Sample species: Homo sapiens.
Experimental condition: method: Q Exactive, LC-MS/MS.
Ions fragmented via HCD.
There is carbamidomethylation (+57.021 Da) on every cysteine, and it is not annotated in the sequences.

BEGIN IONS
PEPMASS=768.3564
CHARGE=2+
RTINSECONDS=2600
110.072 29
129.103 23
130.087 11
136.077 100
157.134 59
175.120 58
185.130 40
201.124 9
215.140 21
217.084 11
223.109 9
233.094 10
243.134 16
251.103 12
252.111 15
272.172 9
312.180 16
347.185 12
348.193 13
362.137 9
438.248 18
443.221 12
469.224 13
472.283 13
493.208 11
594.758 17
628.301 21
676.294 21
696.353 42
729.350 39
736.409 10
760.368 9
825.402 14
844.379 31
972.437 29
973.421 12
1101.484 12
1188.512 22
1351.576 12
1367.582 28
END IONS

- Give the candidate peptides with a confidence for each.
  AIYSEQDTGQMHR
ID confidence: 99%

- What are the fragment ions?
  175.120 is y1 | 312.180 is y2 | 443.221 is y3 | 628.301 is y5 | 729.350 is y6 | 844.379 is y7 | 972.437 is y8 | 1101.484 is y9 | 1188.512 is y10 | 594.758 is y10^2+ | 1351.576 is y11 | 676.294 is y11^2+ | 185.130 is b2 | 348.193 is b3 | 157.134 is a2 | 217.084 is SE internal | 223.109 is YS-CO internal | 233.094 is YS-H2O internal | 251.103 is YS internal | 110.072 is imm. H | 136.077 is imm. Y

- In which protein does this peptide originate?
  Pyruvate carboxylase, mitochondrial (PC, P11498), residues 65 to 77.